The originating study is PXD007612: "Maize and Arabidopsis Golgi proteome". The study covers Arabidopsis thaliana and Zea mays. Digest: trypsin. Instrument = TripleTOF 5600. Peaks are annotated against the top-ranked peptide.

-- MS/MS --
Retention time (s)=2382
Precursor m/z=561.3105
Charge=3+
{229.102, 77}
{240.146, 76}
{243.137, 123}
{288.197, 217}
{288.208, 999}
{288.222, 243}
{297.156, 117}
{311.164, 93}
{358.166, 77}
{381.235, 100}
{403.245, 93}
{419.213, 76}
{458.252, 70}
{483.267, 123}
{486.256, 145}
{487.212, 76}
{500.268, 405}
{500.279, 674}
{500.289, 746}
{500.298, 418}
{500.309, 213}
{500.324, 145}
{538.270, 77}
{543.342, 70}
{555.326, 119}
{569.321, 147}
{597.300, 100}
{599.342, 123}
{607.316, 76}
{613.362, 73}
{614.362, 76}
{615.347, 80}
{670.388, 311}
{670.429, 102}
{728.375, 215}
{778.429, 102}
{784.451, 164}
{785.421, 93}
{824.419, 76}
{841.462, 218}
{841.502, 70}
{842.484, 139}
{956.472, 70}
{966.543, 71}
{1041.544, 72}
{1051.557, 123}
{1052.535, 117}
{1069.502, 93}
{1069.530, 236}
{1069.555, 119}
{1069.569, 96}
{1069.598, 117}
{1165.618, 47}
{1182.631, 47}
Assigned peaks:
  288.208 y2
  500.279 y4
  670.388 y6
  841.462 b7
  728.375 b6
  784.451 y7
  486.256 b4
  483.267 y4-NH3
  599.342 b5
  243.137 internal EI
  1051.557 b10-H2O
  555.326 precursor-H2O(3+)
  1069.555 b10
  1052.535 b10-NH3
  403.245 y3
  358.166 internal DEI
  824.419 b7-NH3
  613.362 y5
  1041.544 a10
  1165.618 b11-NH3
  1182.631 b11
Best hit: IKDEIELGNGLPDIR (99%)
PTMs: none
Calculated mass: 1680.9046 Da
Mass error: +3.0 ppm
Share of listed intensity explained: 45%
Bonds covered: 10 of 14
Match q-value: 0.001
Measured neutral mass: 1680.910 Da